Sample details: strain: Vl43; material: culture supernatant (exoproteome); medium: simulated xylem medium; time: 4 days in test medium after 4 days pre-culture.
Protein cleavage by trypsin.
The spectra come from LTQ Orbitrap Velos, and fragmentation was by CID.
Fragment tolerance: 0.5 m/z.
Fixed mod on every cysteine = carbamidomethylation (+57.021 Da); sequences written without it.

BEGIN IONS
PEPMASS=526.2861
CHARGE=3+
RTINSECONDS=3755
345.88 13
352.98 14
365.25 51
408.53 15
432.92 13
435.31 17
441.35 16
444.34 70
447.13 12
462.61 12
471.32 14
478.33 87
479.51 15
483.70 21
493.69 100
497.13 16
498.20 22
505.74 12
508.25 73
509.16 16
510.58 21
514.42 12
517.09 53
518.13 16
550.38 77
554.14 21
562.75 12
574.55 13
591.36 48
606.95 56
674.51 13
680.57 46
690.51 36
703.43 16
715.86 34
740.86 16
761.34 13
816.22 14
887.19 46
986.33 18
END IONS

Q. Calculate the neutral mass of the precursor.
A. 1575.836 Da, the result of (m/z minus 1.00728) times 3.

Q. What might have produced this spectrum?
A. M(ox)GGVNEVLAVLLM(ox)AK
Reliability: 99%

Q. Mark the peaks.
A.
- 365.25: y3+
- 478.33: y4+
- 591.36: y5+
- 690.51: y6+
- 345.88: y6++
- 703.43: b7+
- 444.34: b9++
- 493.69: b10++
- 550.38: b11++
- 606.95: b12++
- 680.57: b13++
- 435.31: b9-H2O++
- 715.86: b14++ or y14++
- 479.51: y4+ 13C

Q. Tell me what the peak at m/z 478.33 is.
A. m/z 478.33 = y4+; the last 4 residues (LMAK), charge 1+.